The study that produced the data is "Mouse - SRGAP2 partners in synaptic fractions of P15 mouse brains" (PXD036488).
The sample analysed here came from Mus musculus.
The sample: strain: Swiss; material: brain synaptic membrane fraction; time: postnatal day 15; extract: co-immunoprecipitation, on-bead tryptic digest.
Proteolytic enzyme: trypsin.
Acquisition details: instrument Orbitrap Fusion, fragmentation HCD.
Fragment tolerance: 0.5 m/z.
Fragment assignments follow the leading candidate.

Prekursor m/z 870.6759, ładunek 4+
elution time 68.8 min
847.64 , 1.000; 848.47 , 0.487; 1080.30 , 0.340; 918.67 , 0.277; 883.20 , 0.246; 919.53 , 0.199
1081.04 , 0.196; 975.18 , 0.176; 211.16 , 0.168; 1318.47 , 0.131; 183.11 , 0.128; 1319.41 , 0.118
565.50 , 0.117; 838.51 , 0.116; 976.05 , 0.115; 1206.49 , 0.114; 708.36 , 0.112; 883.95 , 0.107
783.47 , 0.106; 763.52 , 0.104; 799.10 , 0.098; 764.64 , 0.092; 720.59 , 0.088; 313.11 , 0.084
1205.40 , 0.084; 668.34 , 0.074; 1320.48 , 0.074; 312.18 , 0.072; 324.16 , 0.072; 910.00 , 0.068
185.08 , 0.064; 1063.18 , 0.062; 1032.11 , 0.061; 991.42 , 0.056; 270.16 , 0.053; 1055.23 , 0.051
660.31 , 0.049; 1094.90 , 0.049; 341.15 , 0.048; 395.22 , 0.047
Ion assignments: 763.52 -> y14^2; 799.10 -> y15^2 +A; 847.64 -> y16^2 +P; 883.20 -> y17^2 +A; 918.67 -> y18^2 +A; 975.18 -> y19^2 +L; 1080.30 -> y21^2 +PL; 720.59 -> y21^3; 185.08 -> b2 +AI; 313.11 -> b3 +Q
Putative IDs:
- AIQAGCSQDDDCLPLLAAPASVSGRPGSSFNFRK via the M+1 peak: more likely than not, 75%
- AIQAGCSQDDDCLPLLAAPASVSGRPGSSFN[Deamidated]FRK: less likely, 10%
Deamidation and a 13C precursor both add about 1 Da.
Precursor neutral mass: 3478.674 Da (M+1 peak)